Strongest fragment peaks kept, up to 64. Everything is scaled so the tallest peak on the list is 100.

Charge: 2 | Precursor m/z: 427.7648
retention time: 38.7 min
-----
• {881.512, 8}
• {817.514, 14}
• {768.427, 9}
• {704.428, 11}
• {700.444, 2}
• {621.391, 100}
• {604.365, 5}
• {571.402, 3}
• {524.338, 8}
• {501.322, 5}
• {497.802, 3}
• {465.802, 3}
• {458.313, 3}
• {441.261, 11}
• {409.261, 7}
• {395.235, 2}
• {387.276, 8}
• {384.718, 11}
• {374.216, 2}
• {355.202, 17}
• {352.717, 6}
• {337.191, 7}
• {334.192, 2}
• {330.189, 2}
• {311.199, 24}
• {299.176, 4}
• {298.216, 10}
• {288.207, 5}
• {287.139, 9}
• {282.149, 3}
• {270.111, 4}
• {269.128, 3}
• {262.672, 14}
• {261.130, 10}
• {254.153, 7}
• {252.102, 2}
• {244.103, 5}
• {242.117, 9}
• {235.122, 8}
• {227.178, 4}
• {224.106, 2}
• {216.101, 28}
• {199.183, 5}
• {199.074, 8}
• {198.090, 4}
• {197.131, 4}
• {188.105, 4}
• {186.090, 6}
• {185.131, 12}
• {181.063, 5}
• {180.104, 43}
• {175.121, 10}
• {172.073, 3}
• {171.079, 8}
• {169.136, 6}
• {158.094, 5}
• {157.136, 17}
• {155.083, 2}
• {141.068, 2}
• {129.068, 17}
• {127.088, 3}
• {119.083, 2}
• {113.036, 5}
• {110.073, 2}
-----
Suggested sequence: GPELIVAR (90%)
Modifications: none | Monoisotopic mass: 853.5022 Da | Error: +15.1 ppm | Backbone bonds with an ion: 4 of 7 | Measured neutral mass: 853.515 Da
Peak identities: 127.09: a(2) | 155.08: b(2) | 158.09: y(1)-NH3 | 175.12: y(1) | 458.31: y(4) | 571.40: y(5) | 700.44: y(6)
Further peaks fit a co-eluting peptide: TNAILM[+15.9949]PHVIR, charge 3, m/z 427.58; its peaks: 216.10: b(2) | 287.14: b(3) | 288.21: y(2) | 387.28: y(3) | 524.34: y(4) | 621.39: y(5) | 768.43: y(6) | 881.51: y(7)

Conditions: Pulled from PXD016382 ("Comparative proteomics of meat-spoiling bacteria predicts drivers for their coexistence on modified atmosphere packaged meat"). Experimental condition: material: bacterial cells; medium: meat simulation medium; time: exponential growth phase. Protease: trypsin. Instrument used: Q Exactive HF-X. Fragmentation used: HCD.